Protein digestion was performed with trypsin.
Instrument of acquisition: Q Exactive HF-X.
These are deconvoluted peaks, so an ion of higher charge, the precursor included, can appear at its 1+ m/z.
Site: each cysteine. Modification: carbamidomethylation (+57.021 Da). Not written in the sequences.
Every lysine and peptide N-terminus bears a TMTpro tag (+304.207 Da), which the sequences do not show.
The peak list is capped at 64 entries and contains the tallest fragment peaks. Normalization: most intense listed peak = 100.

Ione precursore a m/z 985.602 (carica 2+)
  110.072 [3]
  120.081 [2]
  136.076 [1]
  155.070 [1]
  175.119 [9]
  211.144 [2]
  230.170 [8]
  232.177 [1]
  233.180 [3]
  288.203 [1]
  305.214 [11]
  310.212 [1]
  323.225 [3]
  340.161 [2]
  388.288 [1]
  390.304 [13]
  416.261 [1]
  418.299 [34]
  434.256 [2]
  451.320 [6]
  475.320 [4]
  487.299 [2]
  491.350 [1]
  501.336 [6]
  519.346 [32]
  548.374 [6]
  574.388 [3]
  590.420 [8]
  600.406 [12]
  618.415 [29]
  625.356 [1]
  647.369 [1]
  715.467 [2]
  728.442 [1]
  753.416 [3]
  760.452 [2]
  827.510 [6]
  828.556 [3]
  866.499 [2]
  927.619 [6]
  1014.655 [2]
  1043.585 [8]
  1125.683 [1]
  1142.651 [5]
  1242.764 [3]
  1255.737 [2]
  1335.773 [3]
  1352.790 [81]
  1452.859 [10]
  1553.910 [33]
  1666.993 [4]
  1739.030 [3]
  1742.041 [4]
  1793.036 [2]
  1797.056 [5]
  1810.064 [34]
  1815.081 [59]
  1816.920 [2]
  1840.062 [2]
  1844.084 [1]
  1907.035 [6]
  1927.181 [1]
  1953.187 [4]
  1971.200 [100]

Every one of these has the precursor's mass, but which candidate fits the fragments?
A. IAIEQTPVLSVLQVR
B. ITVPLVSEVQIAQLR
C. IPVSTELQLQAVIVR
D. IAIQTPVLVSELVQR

Selected: B, ITVPLVSEVQIAQLR. The b and y ion matches total 2 for A, 18 for B, 3 for C and 2 for D.

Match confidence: 0.99
Identified fragments: 175.119 (y1) | 211.144 (internal PL) | 288.203 (y2) | 305.214 (tag ion) | 310.212 (internal VPL) | 390.304 (a1) | 416.261 (y3) | 418.299 (b1) | 487.299 (y4) | 491.350 (a2) | 501.336 (b2-H2O) | 519.346 (b2) | 590.420 (a3) | 600.406 (b3-H2O) | 618.415 (b3) | 625.356 (internal PLVSEV) | 715.467 (b4) | 728.442 (y6) | 827.510 (y7) | 828.556 (b5) | 927.619 (b6) | 1014.655 (b7) | 1043.585 (y9) | 1125.683 (b8-H2O) | 1142.651 (y10) | 1242.764 (b9) | 1255.737 (y11) | 1335.773 (y12-NH3) | 1352.790 (y12)